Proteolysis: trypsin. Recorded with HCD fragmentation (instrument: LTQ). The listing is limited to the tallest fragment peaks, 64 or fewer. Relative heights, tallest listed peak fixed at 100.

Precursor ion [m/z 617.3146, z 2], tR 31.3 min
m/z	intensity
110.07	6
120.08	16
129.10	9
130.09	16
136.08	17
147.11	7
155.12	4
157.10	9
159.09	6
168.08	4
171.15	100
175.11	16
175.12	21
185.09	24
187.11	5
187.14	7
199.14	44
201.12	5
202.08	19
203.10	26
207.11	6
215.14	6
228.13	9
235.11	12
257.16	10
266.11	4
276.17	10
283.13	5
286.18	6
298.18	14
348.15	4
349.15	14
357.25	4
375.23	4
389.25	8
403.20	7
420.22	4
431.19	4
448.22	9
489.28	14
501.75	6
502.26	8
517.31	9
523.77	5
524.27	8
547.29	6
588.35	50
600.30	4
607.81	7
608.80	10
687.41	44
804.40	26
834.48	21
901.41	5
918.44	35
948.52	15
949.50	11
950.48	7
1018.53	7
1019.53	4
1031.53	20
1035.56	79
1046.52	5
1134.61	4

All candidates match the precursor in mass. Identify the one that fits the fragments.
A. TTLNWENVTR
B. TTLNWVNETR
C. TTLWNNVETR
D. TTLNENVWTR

Which one? A, TTLNWENVTR. Matched b and y ions: 8 for A, 6 for B, 6 for C and 6 for D.

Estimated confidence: 99%
Fragment annotation: 159.09 imm. W | 175.11 a2 | 175.12 y1 | 185.09 b2-H2O | 203.10 b2 | 276.17 y2 | 298.18 b3-H2O | 375.23 y3 | 489.28 y4 | 608.80 p-NH3²⁺ | 804.40 y6 | 901.41 y7-NH3 | 918.44 y7 | 1031.53 y8